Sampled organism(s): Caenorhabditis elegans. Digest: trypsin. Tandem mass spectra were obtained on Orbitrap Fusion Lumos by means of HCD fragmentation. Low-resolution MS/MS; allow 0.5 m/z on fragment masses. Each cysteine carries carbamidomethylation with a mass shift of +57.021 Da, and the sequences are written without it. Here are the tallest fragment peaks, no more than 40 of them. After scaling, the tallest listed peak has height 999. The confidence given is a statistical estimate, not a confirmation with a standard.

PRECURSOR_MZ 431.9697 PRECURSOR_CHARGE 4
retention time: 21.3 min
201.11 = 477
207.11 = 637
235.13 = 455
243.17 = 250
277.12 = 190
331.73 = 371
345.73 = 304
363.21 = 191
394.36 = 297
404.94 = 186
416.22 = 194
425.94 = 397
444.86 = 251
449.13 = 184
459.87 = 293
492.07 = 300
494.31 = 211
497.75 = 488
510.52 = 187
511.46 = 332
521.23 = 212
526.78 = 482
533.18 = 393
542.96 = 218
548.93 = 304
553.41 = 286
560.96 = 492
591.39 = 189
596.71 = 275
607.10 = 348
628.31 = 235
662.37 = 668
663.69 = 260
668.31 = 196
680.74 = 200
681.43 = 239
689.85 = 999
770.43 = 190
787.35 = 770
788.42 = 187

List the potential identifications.
1) FSLGKNQYPHKMQF (confidence 0.99)

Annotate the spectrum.
207.11 [a2+] | 235.13 [b2+] | 277.12 [y2-NH3+ or y4++] | 345.73 [y5++] | 394.36 [y6++] | 497.75 [y12+++] | 526.78 [y13+++] | 533.18 [b5+] | 553.41 [y4+] | 596.71 [y9++] | 770.43 [y6-NH3+] | 787.35 [y6+] | 788.42 [y6+ isotope]

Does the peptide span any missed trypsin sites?
Count: 2. Location: after K5 and K11.

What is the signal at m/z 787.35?
At m/z 787.35: y6+, corresponding to the last 6 residues (PHKMQF), charge 1+.

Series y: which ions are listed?
y4, y5, y6, y9, y12 and y13.

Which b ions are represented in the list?
b2 and b5.